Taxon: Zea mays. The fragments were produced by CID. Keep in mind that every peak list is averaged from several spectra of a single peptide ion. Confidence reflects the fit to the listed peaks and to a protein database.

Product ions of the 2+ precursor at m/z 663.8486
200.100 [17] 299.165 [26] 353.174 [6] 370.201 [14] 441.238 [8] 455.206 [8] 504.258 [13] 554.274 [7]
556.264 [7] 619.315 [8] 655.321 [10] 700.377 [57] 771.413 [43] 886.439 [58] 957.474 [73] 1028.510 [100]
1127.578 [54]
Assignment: AQVAADAPVEEVK
Match probability: 0.99
PTMs: none
Stretches of unproven order: A1-Q2, P8-V9, E10-K13
Fragment assignments: 200.100 -> b2 | 299.165 -> b3 | 353.174 -> b4-NH3 | 370.201 -> b4 | 441.238 -> b5 | 455.206 -> int. PVEE | 504.258 -> y4 | 554.274 -> int. PVEEV | 556.264 -> b6 | 619.315 -> y12-H2O++ | 655.321 -> p-NH3++ | 700.377 -> y6 | 771.413 -> y7 | 886.439 -> y8 | 957.474 -> y9 | 1028.510 -> y10 | 1127.578 -> y11